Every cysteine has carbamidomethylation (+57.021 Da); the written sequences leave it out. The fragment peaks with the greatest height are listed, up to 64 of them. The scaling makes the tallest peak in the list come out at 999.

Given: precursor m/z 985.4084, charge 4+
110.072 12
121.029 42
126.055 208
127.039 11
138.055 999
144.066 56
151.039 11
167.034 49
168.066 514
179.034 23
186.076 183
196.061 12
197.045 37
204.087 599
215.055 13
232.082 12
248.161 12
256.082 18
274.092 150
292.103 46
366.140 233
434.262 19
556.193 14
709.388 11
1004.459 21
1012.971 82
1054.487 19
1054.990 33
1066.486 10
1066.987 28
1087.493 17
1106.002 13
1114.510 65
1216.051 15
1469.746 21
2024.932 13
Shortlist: {"N[Glycan:HexNAc4Hex5NeuAc1]GSHCPDKFCLFQSVTK": "90%"}
Mods: an N-glycan of composition HexNAc4Hex5NeuAc1 on N1
Theoretical neutral mass: 3937.6014 Da
Mass error: +0.8 ppm
Bond coverage: 4 of 16
From protein: Transferrin (O97971)
Species: Equus caballus
Measured neutral mass: 3937.604 Da
Residues whose order the peaks leave open: N1-C5, P6-L11, F12-Q13, S14-V15, T16-K17
Ion assignments: 110.072 is immonium H, 138.055 is HexNAc fragment, 144.066 is HexNAc fragment, 168.066 is HexNAc-2H2O, 186.076 is HexNAc-H2O, 204.087 is HexNAc, 248.161 is y2, 274.092 is NeuAc-H2O, 292.103 is NeuAc, 366.140 is HexHexNAc, 434.262 is y4, 556.193 is b5, 709.388 is y6, 1012.971 is Y0²⁺, 1114.510 is Y1²⁺, 1216.051 is Y2²⁺, 1469.746 is y12, 2024.932 is Y0

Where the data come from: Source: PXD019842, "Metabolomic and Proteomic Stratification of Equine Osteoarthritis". Species sampled: Equus caballus. The sample: material: synovial fluid; extract: native (no depletion). For digestion, trypsin was used. The instrument used was Q Exactive.